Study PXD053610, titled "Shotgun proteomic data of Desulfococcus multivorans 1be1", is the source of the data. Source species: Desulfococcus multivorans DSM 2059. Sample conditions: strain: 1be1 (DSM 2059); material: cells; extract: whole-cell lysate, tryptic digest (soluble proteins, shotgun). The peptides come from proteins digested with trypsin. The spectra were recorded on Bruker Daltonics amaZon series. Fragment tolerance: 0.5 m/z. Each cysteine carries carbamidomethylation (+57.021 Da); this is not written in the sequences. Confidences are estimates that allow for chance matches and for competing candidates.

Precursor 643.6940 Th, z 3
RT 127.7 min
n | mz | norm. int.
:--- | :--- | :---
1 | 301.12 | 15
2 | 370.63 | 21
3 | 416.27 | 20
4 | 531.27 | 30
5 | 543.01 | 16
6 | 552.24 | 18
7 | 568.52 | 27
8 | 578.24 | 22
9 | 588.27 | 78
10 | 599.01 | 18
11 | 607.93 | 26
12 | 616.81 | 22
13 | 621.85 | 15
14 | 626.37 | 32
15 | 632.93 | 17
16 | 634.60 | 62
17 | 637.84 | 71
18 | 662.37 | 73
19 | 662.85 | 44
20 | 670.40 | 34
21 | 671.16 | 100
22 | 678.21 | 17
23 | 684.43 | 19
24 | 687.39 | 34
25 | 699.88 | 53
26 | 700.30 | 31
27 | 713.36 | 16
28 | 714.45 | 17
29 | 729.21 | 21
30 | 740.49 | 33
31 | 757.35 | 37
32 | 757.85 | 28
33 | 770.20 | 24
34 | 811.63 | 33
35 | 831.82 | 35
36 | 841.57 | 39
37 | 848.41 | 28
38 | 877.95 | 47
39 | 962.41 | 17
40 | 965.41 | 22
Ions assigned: 416.27 is y4 | 531.27 is y5 +D | 588.27 is y6 +G | 687.39 is y7 +V | 578.24 is b11++ | 621.85 is b12++ +S | 671.16 is b13++ +V | 699.88 is b14++ +G | 757.35 is b15++ +D | 877.95 is b18++ +GIA | 637.84 is parent-H2O+++
Leading candidate: KVELSETGVVLSVGDGIAR
Est. probability: 90%
Molecular formula: C83H145N23O29 | Matched intensity: 39% | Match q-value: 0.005 | From protein: ATP synthase subunit alpha (atpA, S7UXU7) | Location: 22-40 | Species: Desulfococcus multivorans | Residues whose order the peaks leave open: K1-L11, G16-A18